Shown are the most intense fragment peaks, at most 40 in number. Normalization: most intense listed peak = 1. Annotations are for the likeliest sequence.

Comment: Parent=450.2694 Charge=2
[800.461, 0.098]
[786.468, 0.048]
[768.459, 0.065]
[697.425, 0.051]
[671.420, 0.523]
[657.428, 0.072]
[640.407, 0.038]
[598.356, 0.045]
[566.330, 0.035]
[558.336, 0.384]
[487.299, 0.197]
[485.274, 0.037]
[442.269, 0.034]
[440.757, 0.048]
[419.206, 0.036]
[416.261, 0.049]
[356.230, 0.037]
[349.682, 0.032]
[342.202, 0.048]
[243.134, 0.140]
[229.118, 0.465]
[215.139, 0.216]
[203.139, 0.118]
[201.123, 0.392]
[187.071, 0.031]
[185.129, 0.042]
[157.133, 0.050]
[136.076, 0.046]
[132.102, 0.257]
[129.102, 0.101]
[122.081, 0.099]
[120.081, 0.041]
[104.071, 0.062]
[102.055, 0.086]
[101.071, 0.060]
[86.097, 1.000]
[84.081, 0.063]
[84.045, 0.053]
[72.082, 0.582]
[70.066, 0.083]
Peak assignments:
y1+ 132.102
y3+ 416.261
y4+ 487.299
y5+ 558.336
y6+ 671.420
y7+ 800.461
b2+ 229.118
b3+ 342.202
a2+ 201.123
internal LA-CO 157.133
internal LA 185.129
internal EL-CO 215.139
internal EL 243.134
imm V 72.082
imm E-H2O 84.045
imm L/I 86.097
imm Q 101.071
imm E 102.055
Rank 1: VELAAQRL
Match confidence: 0.99
Other contenders: -
Precursor mass error: +0.7 ppm
Share of listed intensity explained: 79%
Bonds covered: 6 of 7
Protein match: Cleavage and polyadenylation specificity factor subunit 3 (CPSF3, Q9UKF6)
Organism: Homo sapiens
Measured neutral mass: 898.524 Da

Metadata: The sample was prepared from Homo sapiens. Recorded for this sample: strain: HMy2.C1R transfected with HLA-B*40:02; material: B lymphoblastoid cells; extract: HLA class I-bound peptides (W6/32 immunoaffinity, acid elution). The peptides were analyzed without enzymatic digestion. Peptides were fragmented with HCD and the spectra were recorded on Q Exactive.